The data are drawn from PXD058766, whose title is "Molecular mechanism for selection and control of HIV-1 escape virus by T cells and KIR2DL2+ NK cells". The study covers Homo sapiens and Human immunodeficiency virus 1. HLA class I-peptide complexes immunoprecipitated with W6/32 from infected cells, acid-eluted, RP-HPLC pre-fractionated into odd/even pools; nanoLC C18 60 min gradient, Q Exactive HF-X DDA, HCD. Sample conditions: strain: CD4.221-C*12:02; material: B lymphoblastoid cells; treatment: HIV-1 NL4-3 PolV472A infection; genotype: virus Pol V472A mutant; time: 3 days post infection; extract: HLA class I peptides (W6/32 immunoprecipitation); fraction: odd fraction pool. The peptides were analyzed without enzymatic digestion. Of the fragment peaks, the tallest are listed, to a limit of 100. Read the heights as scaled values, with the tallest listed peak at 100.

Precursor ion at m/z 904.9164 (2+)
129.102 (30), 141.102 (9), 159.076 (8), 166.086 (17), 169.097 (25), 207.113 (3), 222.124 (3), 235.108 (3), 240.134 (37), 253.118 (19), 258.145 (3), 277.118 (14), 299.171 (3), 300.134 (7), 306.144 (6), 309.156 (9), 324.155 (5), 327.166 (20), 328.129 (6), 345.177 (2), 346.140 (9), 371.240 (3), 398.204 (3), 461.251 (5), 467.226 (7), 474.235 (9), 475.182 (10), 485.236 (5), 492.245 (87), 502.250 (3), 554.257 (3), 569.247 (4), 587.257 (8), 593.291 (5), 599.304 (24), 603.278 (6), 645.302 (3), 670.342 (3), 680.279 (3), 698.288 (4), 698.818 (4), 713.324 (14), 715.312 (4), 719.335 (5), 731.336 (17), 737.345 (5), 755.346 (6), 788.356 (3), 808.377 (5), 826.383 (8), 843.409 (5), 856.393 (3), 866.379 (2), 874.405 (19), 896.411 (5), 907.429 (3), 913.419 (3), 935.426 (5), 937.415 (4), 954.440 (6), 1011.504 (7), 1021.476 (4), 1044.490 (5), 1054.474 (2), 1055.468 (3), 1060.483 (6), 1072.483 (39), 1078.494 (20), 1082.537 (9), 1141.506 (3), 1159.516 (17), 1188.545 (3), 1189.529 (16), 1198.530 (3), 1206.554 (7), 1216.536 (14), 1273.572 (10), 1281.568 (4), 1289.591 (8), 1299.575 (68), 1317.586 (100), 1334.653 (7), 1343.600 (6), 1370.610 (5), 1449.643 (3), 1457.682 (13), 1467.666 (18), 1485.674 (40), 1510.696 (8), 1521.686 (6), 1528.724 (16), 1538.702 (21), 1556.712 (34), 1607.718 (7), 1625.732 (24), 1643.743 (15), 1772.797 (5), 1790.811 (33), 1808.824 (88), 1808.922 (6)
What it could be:
* (-17.03)-QSFEKQGFHSGTPAASF | 99%
Modified residues: cyclisation to pyroglutamate on the N-terminus; Chemical formula: C82H113N21O26; Precursor error: +0.9 ppm; Precursor neutral mass: 1807.818 Da; Order not fixed by the main ion series: Q1-F3, P13-A14
Matched peaks: {"internal-PA-CO": 141.102, "internal-GT": 159.076, "y1": 166.086, "internal-PA": 169.097, "y2-H2O": 235.108, "internal-PAA": 240.134, "y2": 253.118, "internal-EK": 258.145, "internal-FE": 277.118, "y3-H2O": 306.144, "y3": 324.155, "internal-GTPA": 327.166, "b3-H2O": 328.129, "b3": 346.140, "internal-KQGF": 461.251, "y5-H2O": 474.235, "b4": 475.182, "y5": 492.245, "y6": 593.291, "b5": 603.278, "b13-H2O^2": 698.818, "b6-H2O": 713.324, "y8-H2O": 719.335, "b6": 731.336, "y8": 737.345, "b7": 788.356, "y9-H2O": 856.393, "y9": 874.405, "a8": 907.429, "b8": 935.426, "y10": 1021.476, "a9": 1044.490, "b9-H2O": 1054.474, "y11-H2O": 1060.483, "b9": 1072.483, "y11": 1078.494, "b10-H2O": 1141.506, "b10": 1159.516, "y12-H2O": 1188.545, "y12-NH3": 1189.529, "b11-H2O": 1198.530, "y12": 1206.554, "b11": 1216.536, "a12": 1289.591, "b12-H2O": 1299.575, "b12": 1317.586, "y13": 1334.653, "a14": 1457.682, "b14-H2O": 1467.666, "b14": 1485.674, "a15": 1528.724, "b15-H2O": 1538.702, "b15": 1556.712, "b16-H2O": 1625.732, "b16": 1643.743, "p": 1808.824}